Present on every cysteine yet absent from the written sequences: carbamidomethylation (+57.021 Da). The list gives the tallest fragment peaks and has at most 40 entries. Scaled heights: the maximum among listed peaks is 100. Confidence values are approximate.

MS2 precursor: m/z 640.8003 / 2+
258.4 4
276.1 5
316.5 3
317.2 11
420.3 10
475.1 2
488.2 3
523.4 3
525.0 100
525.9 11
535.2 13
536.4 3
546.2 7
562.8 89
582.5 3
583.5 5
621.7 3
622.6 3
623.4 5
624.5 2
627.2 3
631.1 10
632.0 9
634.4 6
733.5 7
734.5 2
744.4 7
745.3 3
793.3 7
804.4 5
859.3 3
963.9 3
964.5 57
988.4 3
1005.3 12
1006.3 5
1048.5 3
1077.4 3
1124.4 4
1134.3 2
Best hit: GVCPDQTTFAGK (confidence 0.99)
Chemical formula: C54H85N15O19S
Monoisotopic mass: 1279.5867 Da
Intensity explained: 40%
Order taken from the database: G1-V2, P4-T7, F9-A10
Fragment assignments:
y10++: 562.8
y9: 964.5
b3: 317.2
y10: 1124.4
b10: 1077.4
b8: 859.3
y5: 523.4
b9-H2O: 988.4
b11: 1134.3

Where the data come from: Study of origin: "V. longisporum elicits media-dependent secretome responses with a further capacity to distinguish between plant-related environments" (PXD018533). This sample is of Verticillium longisporum origin. Sample conditions: strain: Vl43; material: culture supernatant (exoproteome); medium: simulated xylem medium; time: 4 days in test medium after 4 days pre-culture. Cleaved with trypsin. Instrument and fragmentation method: LTQ Orbitrap Velos, CID. Fragments were measured at unit resolution, so match them within 0.5 m/z.